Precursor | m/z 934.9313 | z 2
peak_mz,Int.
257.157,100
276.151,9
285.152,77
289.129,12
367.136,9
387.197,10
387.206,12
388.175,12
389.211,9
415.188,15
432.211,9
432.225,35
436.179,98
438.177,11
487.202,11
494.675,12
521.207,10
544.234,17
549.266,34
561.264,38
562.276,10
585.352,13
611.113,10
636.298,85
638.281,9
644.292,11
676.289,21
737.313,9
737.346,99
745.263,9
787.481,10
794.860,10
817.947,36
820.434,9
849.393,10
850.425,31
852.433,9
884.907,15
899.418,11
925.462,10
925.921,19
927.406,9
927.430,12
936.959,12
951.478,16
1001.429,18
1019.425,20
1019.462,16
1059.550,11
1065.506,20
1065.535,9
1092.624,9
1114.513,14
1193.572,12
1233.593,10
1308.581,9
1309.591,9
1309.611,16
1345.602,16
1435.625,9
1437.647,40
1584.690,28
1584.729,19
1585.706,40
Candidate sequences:
1. [Carbamidomethyl]-NLFEDQNTLTSIC[Carbamidomethyl]EK, 0.85
2. something unlisted, 0.15
Modifications: carbamidomethylation on the N-terminus and carbamidomethylation on C13
Chemical formula: C78H125N21O30S
Calculated monoisotopic mass: 1867.8622 Da
Intensity explained: 63%
Cleavages seen: 13 of 14
Observed mass: 1867.848 Da
What each peak is: 276.151 y2, 436.179 y3, 549.266 y4, 636.298 y5, 737.346 y6, 850.425 y7, 951.478 y8, 1065.535 y9, 1193.572 y10, 1308.581 y11, 1437.647 y12, 1584.729 y13, 849.393 y14++, 285.152 b2, 432.225 b3, 561.264 b4, 676.289 b5, 1019.425 b8, 1233.593 b10, 415.188 b3-NH3, 544.234 b4-NH3, 1001.429 b8-H2O, 1114.513 b9-H2O, 257.157 a2, 925.921 precursor-H2O++, 1309.591 y11 iso1

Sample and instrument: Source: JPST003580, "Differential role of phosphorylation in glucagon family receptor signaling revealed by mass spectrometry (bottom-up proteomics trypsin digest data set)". Organism(s): Homo sapiens. Experimental condition: strain: FreeStyle 293-F; material: cells; treatment: GIP (1-42); dose: 1 µM; time: 10 min. Enzyme used for proteolysis: trypsin.